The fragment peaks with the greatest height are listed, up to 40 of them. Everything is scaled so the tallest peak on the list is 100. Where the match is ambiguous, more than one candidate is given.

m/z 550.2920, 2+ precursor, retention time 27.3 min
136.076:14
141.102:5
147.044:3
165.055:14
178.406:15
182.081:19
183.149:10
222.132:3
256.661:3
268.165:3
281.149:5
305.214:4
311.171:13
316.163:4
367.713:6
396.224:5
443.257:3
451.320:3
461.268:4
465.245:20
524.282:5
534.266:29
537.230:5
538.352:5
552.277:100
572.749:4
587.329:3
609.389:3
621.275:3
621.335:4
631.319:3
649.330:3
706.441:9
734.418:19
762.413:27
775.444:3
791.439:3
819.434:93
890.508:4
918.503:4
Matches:
- [TMTpro]-C[Carbamidomethyl]SPIGVY [very strong]
Modified residues: a TMTpro tag on the N-terminus and carbamidomethylation on C1
Chemical formula: C43[13C]7H79N9[15N]2O14S
Calculated mass: 1098.5704 Da
Bonds covered: 6 of 6
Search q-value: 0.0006
Protein match: DNA replication licensing factor MCM5 (MCM5, P33992)
Protein's organism: Homo sapiens
Neutral mass: 1098.569 Da
Residues whose order the peaks leave open: none
Labelled peaks:
136.08	imm Y
182.08	y1
268.17	PIG internal
281.15	y2
305.21	cleaved tag
465.25	b1
524.28	a2
534.27	b2-H2O
552.28	b2
621.34	a3
631.32	b3-H2O
649.33	b3
734.42	a4
762.41	b4
791.44	a5
819.43	b5
890.51	a6
918.50	b6

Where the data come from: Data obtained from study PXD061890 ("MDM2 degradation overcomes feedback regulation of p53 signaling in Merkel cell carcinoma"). Taxon: Homo sapiens. Peptides were produced with trypsin as the protease. Instrument: Orbitrap Fusion Lumos, HCD.